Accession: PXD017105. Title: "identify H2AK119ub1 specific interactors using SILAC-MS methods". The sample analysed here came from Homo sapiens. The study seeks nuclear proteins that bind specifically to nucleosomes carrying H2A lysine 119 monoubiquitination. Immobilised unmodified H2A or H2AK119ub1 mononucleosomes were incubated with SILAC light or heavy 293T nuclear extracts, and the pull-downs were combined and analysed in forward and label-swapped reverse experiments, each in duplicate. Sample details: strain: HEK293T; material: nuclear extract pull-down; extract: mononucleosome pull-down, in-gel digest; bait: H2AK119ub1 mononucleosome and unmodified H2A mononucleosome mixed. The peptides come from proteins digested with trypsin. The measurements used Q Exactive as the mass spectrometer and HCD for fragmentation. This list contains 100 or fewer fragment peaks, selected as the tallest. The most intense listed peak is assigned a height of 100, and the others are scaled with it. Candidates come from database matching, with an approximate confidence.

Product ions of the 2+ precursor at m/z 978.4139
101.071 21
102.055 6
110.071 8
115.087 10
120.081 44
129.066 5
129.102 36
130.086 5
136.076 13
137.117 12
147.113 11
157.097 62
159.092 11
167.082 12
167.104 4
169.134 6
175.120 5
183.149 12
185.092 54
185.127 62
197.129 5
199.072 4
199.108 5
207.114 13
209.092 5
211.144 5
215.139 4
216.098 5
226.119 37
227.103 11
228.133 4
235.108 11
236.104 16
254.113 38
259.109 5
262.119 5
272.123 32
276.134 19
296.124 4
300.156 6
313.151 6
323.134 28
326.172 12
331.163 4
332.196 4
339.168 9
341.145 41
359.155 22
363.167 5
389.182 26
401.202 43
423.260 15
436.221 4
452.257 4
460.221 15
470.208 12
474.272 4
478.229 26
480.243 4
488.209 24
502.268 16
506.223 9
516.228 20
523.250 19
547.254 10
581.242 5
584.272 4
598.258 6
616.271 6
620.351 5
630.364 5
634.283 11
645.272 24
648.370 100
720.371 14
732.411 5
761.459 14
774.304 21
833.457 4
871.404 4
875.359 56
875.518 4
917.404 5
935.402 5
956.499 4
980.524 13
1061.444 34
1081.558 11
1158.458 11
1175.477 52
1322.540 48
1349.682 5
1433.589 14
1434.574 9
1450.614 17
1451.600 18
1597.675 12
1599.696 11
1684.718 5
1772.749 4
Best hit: SPSSFQFNWTEEDTDR[Label:13C(6)15N(4)], probability 0.99
Chemical formula: C78[13C]6H116N18[15N]4O32
Monoisotopic mass: 1954.8209 Da
From protein: TATA box-binding protein-associated factor RNA polymerase I subunit B (TAF1B, Q53T94)
Species: Homo sapiens
Observed mass: 1954.813 Da
Stretches of unproven order: S1-P2
Fragment annotation: {"imm(Q)": 101.071, "imm(E)": 102.055, "imm(F)": 120.081, "a2": 157.097, "imm(W)": 159.092, "b2-18": 167.082, "b2": 185.092, "y1": 185.127, "int. SF-28": 207.114, "int. SF": 235.108, "b3-18": 254.113, "int. FN": 262.119, "b3": 272.123, "int. FQ": 276.134, "y2": 300.156, "a4": 331.163, "b4-18": 341.145, "b4": 359.155, "int. SFQ": 363.167, "y3": 401.202, "a5": 478.229, "b5-18": 488.209, "b5": 506.223, "y4": 516.228, "b6-18": 616.271, "b6": 634.283, "y5": 645.272, "y6": 774.304, "y7": 875.359, "y8": 1061.444, "y9-17": 1158.458, "y9": 1175.477, "y10": 1322.540, "y11-17": 1433.589, "y11": 1450.614, "y12": 1597.675, "y13": 1684.718}